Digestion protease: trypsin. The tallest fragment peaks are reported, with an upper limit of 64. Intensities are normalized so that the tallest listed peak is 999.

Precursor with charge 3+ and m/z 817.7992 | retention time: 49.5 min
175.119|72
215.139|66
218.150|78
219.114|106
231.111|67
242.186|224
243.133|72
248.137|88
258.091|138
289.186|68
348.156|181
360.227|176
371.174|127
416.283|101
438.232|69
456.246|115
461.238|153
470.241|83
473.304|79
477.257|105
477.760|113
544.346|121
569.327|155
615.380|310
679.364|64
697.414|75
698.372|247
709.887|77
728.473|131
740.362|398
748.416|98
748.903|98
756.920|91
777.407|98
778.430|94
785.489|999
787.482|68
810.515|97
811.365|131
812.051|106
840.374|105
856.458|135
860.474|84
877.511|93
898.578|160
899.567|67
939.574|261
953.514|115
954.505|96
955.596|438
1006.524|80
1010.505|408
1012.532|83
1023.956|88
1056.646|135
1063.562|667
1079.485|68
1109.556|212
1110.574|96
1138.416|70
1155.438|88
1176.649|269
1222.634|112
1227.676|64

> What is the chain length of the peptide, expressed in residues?
The peptide is 26 residues long.

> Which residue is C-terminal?
K = lysine.

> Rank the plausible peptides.
LKPGSTIIEPTSGNTGIGLAAIAAAK (confidence 99%)

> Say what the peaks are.
218.150 [y2], 289.186 [y3], 360.227 [y4], 473.304 [y5], 544.346 [y6], 615.380 [y7], 728.473 [y8], 785.489 [y9], 898.578 [y10], 955.596 [y11], 1056.646 [y12], 756.920 [y17++], 242.186 [b2], 697.414 [b7], 810.515 [b8], 569.327 [b11++], 698.372 [b14++], 748.903 [b15++], 777.407 [b16++], 748.416 [y17-NH3++], 456.246 [int. PGSTI]

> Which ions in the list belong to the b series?
b2, b7, b8, b11, b14, b15 and b16.

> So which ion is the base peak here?
m/z 785.489 corresponds to y9, i.e. the last 9 residues (GLAAIAAAK), charge 1+.